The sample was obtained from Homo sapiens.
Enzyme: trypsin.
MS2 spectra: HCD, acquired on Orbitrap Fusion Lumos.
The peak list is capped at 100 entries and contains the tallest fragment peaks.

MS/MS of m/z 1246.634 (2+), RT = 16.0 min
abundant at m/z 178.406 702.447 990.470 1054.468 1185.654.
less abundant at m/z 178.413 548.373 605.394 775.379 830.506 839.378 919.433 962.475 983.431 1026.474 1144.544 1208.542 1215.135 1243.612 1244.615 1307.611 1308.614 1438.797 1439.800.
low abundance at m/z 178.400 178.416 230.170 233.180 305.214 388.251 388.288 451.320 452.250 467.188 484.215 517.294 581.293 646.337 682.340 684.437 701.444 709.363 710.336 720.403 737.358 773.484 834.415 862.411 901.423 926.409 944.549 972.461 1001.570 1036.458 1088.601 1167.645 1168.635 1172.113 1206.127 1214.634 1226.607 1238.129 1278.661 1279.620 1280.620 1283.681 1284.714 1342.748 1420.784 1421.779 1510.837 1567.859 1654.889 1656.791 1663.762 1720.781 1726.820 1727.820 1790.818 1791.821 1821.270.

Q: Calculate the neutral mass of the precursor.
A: 2491.253 Da, which is the difference m/z − 1.00728 multiplied by 2.

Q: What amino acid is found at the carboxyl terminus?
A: Lysine (K).

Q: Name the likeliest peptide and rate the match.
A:
- (+304.21)-M(+15.99)EEESGAPGVPSGNGAPGPK(+304.21) (99%)

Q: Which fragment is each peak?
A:
305.214: whole tag
451.320: y1
452.250: b1
484.215: PSGNGA internal
517.294: b2-CH4SO
548.373: y2
581.293: b2
605.394: y3
646.337: b3-CH4SO
682.340: a3
684.437: y4-H2O
702.447: y4
710.336: b3
773.484: y5
775.379: b4-CH4SO
830.506: y6
839.378: b4
862.411: b5-CH4SO
919.433: b6-CH4SO
926.409: b5
944.549: y7
983.431: b6
990.470: b7-CH4SO
1001.570: y8
1026.474: a7
1036.458: b7-H2O
1054.468: b7
1088.601: y9
1144.544: b9-CH4SO
1167.645: y10-H2O
1168.635: y10-NH3
1185.654: y10
1208.542: b9
1214.634: prec-CH4SO^2
1238.129: prec-NH3^2
1243.612: b10-CH4SO
1244.615: b10-CH4SO isotope
1279.620: a10
1280.620: a10 isotope
1284.714: y11
1307.611: b10
1308.614: b10 isotope
1420.784: y13-H2O
1421.779: y13-NH3
1438.797: y13
1439.800: y13 isotope
1726.820: b16-CH4SO
1790.818: b16